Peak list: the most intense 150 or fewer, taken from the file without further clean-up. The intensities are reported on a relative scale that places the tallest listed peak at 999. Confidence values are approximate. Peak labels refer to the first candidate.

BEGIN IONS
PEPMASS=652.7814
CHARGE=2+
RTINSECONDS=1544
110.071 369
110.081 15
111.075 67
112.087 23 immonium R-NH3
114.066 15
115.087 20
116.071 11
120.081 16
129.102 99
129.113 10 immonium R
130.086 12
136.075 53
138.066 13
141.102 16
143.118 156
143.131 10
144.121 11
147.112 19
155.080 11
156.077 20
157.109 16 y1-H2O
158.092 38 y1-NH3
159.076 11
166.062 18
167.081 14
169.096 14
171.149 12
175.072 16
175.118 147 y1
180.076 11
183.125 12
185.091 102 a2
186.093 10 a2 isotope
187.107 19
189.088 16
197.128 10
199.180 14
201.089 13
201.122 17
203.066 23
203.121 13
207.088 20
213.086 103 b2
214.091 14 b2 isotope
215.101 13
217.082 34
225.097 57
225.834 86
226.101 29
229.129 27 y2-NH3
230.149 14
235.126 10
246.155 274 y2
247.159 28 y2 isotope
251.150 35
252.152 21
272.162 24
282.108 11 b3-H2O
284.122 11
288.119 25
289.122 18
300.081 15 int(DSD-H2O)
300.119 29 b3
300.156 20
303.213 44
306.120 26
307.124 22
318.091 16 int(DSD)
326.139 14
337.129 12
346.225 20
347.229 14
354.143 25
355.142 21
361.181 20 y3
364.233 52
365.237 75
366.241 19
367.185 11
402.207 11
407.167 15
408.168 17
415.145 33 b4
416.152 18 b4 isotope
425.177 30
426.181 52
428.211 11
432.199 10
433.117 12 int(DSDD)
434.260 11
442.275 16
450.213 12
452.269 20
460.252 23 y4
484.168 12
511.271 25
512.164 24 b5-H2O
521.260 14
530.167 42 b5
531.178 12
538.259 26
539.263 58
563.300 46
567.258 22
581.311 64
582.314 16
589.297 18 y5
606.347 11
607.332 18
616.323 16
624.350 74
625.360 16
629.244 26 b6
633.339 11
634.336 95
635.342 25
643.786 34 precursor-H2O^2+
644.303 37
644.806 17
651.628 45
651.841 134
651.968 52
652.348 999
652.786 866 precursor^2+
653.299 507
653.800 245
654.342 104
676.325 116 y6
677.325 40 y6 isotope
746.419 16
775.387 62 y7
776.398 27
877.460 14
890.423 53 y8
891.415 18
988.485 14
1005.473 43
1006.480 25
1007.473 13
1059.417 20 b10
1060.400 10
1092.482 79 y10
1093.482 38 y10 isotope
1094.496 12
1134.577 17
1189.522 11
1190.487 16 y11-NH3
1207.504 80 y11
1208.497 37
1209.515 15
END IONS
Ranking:
1. PDSDDVSEVDAR, confident, 99%
PTMs: none
Chemical formula: C51H81N15O25
Intensity explained: 33%
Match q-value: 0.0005
Measured neutral mass: 1303.548 Da

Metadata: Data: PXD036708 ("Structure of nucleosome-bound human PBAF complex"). The sample is from Homo sapiens. Sample conditions: strain: Expi293F; material: purified recombinant PBAF complex bound to acetylated nucleosome; treatment: DSS cross-linking with ADP-BeF3. Digestion of the proteins employed trypsin. Peptides were fragmented with HCD and the spectra were recorded on Q Exactive.